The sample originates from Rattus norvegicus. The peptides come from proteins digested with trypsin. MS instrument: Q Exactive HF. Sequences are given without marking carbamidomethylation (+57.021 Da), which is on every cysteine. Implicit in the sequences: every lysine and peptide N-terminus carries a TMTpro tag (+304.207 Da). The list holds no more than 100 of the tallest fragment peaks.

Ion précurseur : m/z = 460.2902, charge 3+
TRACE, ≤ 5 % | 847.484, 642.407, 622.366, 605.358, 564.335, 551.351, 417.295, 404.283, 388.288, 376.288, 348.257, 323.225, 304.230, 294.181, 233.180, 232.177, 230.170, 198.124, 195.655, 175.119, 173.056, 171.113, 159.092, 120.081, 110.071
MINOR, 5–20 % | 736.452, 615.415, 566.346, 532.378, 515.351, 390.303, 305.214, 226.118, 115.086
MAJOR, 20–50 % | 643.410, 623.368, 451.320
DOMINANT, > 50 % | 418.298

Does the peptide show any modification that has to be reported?
Modifications to report: none.

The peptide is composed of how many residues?
Number of residues: 7.

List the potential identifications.
IPQIGDK, high

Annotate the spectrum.
451.32,y1
566.35,y2
623.37,y3
736.45,y4
418.30,b1
515.35,b2
643.41,b3
605.36,y3-H2O
847.48,y5-NH3
390.30,a1
615.42,a3
171.11,int. IG
173.06,int. GD
198.12,int. PQ-CO
226.12,int. PQ
305.21,tag ion

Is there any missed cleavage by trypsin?
Zero missed sites.

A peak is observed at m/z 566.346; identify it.
m/z: 566.346 | Ion: y2 | Description: the last 2 residues (DK), charge 1+

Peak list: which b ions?
b1, b2 and b3.